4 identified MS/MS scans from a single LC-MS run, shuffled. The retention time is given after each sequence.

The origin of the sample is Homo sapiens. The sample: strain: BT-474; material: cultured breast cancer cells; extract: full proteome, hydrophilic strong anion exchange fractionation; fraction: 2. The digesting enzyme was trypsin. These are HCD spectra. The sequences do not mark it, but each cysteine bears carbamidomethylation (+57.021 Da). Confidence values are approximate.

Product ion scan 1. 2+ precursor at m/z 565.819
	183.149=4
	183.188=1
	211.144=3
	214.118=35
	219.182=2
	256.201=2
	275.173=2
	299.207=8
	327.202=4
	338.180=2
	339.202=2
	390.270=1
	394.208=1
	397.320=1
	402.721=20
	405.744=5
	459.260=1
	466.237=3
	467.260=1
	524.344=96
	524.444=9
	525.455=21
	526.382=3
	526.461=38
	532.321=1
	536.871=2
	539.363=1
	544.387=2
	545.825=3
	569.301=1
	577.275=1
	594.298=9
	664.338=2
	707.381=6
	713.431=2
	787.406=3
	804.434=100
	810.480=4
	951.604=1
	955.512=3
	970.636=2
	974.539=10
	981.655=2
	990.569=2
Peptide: [+43.0058]-LGLPLQQYR
ID confidence: high
Interpreted peaks: 183.149 -> internal LP-28, 211.144 -> internal LP, 214.118 -> b2, 299.207 -> a3, 327.202 -> b3, 338.180 -> y2, 339.202 -> internal PLQ, 394.208 -> y6-17^2, 402.721 -> y6^2, 459.260 -> y7^2, 466.237 -> y3, 467.260 -> internal PLQQ, 577.275 -> y4-17, 594.298 -> y4, 707.381 -> y5, 787.406 -> y6-17, 804.434 -> y6, 974.539 -> y8
Eluted at 61.1 min

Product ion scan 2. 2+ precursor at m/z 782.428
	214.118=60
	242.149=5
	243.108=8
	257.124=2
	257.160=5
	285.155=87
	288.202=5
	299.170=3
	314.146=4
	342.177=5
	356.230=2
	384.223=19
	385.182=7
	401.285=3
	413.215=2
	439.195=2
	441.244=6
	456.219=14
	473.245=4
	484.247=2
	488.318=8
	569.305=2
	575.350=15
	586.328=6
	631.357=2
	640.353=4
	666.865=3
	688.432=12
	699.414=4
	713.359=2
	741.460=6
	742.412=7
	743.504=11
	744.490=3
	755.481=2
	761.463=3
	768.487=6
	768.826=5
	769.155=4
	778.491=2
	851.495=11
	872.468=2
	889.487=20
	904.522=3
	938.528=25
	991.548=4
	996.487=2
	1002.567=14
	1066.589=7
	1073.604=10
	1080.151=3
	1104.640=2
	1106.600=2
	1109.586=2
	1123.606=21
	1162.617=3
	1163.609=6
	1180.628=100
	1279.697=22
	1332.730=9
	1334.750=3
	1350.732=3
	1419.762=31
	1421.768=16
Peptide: [+43.0058]-VAAVGGQSYLSSILR
ID confidence: high
Interpreted peaks: 214.118 -> b2, 242.149 -> internal AAV, 243.108 -> internal GGQ, 257.160 -> a3, 285.155 -> b3, 288.202 -> y2, 299.170 -> internal AAVG, 342.177 -> internal VGGQ, 356.230 -> a4, 384.223 -> b4, 401.285 -> y3, 441.244 -> b5, 488.318 -> y4, 575.350 -> y5, 640.353 -> y12^2, 666.865 -> y13-18^2, 688.432 -> y6, 713.359 -> b8, 851.495 -> y7, 938.528 -> y8, 1066.589 -> y9, 1123.606 -> y10, 1162.617 -> y11-18, 1163.609 -> y11-17, 1180.628 -> y11, 1279.697 -> y12, 1332.730 -> y13-18, 1350.732 -> y13, 1421.768 -> y14
Eluted at 74.5 min

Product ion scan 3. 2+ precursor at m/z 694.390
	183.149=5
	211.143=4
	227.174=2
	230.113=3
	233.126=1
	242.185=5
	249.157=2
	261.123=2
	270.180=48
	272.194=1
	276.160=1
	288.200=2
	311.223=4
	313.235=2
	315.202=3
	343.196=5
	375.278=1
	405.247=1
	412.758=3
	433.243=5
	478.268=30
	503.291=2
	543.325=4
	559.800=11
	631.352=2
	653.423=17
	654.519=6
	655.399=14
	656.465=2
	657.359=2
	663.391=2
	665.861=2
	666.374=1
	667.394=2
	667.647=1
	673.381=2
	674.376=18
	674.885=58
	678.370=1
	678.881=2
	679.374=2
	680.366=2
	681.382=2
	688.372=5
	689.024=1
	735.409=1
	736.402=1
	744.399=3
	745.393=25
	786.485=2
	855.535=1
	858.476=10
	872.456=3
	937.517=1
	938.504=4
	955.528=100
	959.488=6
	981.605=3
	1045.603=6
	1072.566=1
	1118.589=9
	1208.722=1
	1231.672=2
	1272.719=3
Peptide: [+43.0058]-LLYPLGGQTNLR
ID confidence: high
Interpreted peaks: 183.149 -> internal PL-28, 211.143 -> internal PL, 230.113 -> internal QT, 233.126 -> internal YP-28, 242.185 -> a2, 261.123 -> internal YP, 270.180 -> b2, 288.200 -> y2, 405.247 -> a3, 433.243 -> b3, 478.268 -> y9^2, 503.291 -> y4, 559.800 -> y10^2, 631.352 -> y5, 688.372 -> y6, 745.393 -> y7, 858.476 -> y8, 937.517 -> y9-18, 938.504 -> y9-17, 955.528 -> y9, 1118.589 -> y10, 1231.672 -> y11
Eluted at 70.6 min

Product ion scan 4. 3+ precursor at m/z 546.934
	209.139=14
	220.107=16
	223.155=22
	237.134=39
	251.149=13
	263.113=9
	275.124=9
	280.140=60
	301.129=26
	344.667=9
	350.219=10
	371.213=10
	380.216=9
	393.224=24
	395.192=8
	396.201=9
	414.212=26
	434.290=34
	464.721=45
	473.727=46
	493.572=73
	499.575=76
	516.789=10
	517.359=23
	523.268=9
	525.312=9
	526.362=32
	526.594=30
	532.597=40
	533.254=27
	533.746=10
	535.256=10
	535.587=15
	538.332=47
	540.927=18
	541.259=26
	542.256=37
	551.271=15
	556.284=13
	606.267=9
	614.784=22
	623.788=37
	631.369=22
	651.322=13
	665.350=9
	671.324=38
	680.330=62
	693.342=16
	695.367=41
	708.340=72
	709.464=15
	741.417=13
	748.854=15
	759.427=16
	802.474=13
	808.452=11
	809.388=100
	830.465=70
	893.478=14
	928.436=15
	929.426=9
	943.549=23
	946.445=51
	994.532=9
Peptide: [+43.0058]-VHIYHHTGNNTFR
ID confidence: high
Interpreted peaks: 223.155 -> internal HI-28, 251.149 -> internal HI, 275.124 -> internal HH, 280.140 -> b2, 301.129 -> internal YH, 393.224 -> b3, 414.212 -> internal HIY, 464.721 -> y8-18^2, 473.727 -> y8^2, 499.575 -> y12^3, 533.254 -> y9-18^2, 533.746 -> y9-17^2, 540.927 -> p-18^3, 541.259 -> p-17^3, 542.256 -> y9^2, 551.271 -> internal HIYH, 556.284 -> b4, 614.784 -> y10-18^2, 623.788 -> y10^2, 651.322 -> y5, 665.350 -> a5, 671.324 -> y11-18^2, 680.330 -> y11^2, 693.342 -> b5, 708.340 -> y6, 748.854 -> y12^2, 809.388 -> y7, 928.436 -> y8-18, 929.426 -> y8-17, 946.445 -> y8
Eluted at 24.8 min